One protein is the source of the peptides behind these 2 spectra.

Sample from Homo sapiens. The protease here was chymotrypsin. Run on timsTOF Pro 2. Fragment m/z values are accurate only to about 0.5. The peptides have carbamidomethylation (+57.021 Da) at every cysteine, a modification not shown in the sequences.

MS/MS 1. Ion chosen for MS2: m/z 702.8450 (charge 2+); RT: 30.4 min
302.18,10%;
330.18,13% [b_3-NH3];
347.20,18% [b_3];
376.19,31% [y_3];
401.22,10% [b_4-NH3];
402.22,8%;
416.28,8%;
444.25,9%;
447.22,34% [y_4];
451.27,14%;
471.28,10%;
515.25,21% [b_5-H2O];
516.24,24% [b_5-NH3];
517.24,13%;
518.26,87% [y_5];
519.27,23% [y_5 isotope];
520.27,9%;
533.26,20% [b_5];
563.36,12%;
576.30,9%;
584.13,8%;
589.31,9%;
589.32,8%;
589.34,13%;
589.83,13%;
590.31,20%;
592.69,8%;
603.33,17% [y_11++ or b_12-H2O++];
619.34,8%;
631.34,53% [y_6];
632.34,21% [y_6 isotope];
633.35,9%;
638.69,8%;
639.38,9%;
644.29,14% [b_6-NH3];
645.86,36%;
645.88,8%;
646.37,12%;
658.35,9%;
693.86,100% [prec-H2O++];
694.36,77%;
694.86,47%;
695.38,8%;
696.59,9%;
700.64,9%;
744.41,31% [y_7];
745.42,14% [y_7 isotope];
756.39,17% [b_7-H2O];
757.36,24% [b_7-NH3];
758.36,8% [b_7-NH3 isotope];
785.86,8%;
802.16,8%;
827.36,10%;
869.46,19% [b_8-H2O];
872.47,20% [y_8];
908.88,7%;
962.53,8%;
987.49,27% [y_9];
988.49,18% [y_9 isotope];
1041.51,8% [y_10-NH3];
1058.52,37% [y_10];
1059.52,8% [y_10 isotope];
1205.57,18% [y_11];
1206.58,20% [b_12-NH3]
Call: QAFADQLIAAGHY
P(correct): 99%
Also possible: none in contention

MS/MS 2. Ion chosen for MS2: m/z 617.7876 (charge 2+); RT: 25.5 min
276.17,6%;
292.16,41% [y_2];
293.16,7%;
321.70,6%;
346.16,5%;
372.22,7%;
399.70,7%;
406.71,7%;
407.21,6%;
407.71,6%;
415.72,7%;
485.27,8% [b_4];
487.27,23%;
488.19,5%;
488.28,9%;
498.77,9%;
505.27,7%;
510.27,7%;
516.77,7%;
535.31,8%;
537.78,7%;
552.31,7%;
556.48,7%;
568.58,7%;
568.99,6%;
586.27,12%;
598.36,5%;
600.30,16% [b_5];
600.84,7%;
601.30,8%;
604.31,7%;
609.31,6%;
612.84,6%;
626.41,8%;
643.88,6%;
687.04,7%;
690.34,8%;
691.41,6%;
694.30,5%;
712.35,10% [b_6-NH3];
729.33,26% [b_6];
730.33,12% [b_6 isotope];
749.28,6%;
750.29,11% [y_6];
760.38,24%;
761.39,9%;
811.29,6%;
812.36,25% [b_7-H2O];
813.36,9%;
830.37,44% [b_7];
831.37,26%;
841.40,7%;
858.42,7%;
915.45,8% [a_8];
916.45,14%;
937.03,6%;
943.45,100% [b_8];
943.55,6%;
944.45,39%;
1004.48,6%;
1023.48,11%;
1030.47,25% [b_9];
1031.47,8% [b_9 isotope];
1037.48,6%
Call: NRDVDETISW
P(correct): 99%
Also possible: none in contention

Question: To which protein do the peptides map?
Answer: Spectrin alpha chain, non-erythrocytic 1 (SPTAN1, Q13813).